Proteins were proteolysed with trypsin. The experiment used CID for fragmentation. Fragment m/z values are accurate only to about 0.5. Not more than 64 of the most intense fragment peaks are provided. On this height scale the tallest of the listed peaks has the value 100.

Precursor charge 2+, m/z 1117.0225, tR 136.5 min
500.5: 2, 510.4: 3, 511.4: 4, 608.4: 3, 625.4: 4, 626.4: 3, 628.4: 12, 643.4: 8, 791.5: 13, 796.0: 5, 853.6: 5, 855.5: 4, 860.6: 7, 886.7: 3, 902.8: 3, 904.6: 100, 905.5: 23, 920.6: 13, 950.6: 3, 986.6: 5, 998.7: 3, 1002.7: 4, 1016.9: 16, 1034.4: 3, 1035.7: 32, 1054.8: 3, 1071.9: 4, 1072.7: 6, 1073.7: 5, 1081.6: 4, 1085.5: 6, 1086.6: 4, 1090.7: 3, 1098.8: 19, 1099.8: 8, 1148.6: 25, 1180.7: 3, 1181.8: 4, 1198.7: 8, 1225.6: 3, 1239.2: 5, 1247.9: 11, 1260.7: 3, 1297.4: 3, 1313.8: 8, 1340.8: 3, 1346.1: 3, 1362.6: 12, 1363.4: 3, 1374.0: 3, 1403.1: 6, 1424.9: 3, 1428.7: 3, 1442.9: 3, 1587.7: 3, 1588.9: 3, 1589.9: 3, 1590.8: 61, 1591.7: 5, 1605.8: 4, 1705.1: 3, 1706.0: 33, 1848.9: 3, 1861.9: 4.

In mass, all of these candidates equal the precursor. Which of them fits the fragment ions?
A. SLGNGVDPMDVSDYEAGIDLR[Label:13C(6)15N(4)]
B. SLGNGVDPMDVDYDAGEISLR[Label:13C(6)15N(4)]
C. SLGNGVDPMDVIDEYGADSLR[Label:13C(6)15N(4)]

Choice C (SLGNGVDPMDVIDEYGADSLR[Label:13C(6)15N(4)]).

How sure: high, 99%
Explained peaks: y6 at 628.4 | y7 at 791.5 | y8 at 920.6 | y9 at 1035.7 | y10 at 1148.6 | y11 at 1247.9 | y12 at 1362.6 | y14 at 1590.8 | y14++ at 796.0 | y15 at 1706.0 | y17 at 1861.9 | y19++ at 1016.9 | b7 at 643.4 | b10 at 986.6 | b11 at 1085.5 | b12 at 1198.7 | b13 at 1313.8 | b14 at 1442.9 | b15 at 1605.8 | b18 at 1848.9 | b6-H2O at 510.4 | b6-NH3 at 511.4 | b7-H2O at 625.4 | b12-H2O at 1180.7 | b12-NH3 at 1181.8 | b14-H2O at 1424.9 | b15-H2O at 1587.7 | b11 isotope at 1086.6 | y12 isotope at 1363.4 | y14 isotope at 1591.7